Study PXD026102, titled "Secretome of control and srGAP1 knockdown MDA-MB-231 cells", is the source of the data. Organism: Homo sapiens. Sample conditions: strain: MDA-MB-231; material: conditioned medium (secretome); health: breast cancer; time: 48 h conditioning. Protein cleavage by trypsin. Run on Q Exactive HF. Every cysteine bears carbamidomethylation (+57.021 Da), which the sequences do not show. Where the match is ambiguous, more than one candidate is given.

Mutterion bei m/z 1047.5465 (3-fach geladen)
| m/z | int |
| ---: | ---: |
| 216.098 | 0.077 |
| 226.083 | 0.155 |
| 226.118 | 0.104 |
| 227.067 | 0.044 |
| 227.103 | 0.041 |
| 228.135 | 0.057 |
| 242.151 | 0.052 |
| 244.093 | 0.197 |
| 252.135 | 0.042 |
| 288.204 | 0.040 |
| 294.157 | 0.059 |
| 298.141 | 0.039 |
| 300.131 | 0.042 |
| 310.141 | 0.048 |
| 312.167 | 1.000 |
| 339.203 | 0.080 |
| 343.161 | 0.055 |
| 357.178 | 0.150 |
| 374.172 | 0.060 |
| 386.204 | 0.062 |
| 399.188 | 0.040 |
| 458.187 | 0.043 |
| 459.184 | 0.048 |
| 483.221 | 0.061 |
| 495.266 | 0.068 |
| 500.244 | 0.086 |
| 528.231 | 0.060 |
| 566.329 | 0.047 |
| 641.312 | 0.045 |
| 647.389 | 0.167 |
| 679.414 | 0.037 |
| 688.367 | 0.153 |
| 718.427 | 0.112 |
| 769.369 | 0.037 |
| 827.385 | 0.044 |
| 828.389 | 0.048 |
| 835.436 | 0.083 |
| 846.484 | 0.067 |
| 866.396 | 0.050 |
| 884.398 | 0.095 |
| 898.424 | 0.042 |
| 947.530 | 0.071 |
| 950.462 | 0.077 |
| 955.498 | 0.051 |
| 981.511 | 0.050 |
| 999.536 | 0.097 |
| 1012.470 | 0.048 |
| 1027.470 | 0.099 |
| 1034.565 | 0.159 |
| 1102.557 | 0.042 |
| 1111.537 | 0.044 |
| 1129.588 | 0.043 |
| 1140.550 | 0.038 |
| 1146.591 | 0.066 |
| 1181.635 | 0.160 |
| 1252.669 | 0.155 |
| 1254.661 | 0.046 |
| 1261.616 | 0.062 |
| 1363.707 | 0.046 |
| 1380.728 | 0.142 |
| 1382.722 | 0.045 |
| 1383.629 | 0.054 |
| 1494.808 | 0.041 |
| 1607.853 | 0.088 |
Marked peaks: 288.20: y2 | 647.39: y5 | 718.43: y6 | 846.48: y7 | 947.53: y8 | 1034.57: y9 | 1181.64: y10 | 1252.67: y11 | 1380.73: y12 | 1607.85: y14 | 1363.71: y12-NH3 | 1129.59: y20-NH3^2 | 298.14: b3-H2O | 339.20: internal PQL | 459.18: internal SDQQ | 566.33: internal PQLIN | 679.41: internal PQLINI
Candidate: ISDQQFFSEPQLINIQAFSTQAPYVLR, good
PTMs: none
Elemental formula: C144H218N36O43
Precursor mass error: +6.3 ppm
Explained intensity: 27%
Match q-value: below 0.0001
Protein: Extracellular matrix organizing protein FRAS1 (FRAS1, Q86XX4)
Organism: Homo sapiens
Observed mass: 3139.618 Da
Residues whose order the peaks leave open: I1-I13, N14-I15, P23-V25, L26-R27